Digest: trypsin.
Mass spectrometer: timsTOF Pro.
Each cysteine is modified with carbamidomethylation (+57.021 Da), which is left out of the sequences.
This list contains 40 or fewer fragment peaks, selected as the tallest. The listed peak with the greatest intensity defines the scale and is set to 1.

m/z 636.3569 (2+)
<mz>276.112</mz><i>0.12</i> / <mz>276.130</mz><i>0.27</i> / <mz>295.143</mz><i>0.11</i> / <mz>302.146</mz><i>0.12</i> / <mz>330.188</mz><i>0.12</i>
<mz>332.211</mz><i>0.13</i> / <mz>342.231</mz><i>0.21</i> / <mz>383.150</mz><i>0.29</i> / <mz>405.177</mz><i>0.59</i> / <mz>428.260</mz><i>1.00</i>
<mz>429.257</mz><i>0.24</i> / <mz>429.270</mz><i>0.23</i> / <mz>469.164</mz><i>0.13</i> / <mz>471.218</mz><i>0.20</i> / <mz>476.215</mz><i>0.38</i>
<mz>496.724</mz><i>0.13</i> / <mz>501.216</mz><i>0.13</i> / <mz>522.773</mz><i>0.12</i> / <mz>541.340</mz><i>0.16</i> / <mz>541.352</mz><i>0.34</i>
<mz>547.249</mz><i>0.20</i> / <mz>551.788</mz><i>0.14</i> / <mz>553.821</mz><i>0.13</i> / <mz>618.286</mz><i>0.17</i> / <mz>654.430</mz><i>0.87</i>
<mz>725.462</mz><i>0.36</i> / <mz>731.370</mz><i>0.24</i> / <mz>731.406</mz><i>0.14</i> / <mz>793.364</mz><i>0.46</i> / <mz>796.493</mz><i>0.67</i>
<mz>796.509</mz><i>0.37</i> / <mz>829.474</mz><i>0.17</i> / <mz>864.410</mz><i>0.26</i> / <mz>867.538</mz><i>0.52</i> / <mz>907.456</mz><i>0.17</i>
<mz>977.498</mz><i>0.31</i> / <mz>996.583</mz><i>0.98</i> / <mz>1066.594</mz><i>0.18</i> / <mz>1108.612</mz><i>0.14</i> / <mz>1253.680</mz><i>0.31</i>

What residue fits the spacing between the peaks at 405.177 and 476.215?
Spacing 71.038 -> alanine (A), residue mass 71.037.

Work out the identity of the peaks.
y4+: 428.260
y5+ +L: 541.352
y6+ +L: 654.430
y7+ +A: 725.462
y8+ +A: 796.509
y9+ +A: 867.538
y10+ +E: 996.583
b2+ +FQ: 276.130
b3+ +E: 405.177
b4+ +A: 476.215
b5+ +A: 547.249
b6+ +A: 618.286
b7+ +L: 731.370
y11-H2O++: 553.821

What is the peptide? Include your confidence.
- FQEAAALLPGVR | 0.99

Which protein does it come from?
Alanine racemase (alr, Q9A7Q9), residues 183 to 194.

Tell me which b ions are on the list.
b2, b3, b4, b5, b6 and b7.

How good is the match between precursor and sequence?
The calculated m/z equals 636.3590; accordingly, the error equals -3.2 ppm.

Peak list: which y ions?
y4, y5, y6, y7, y8, y9 and y10.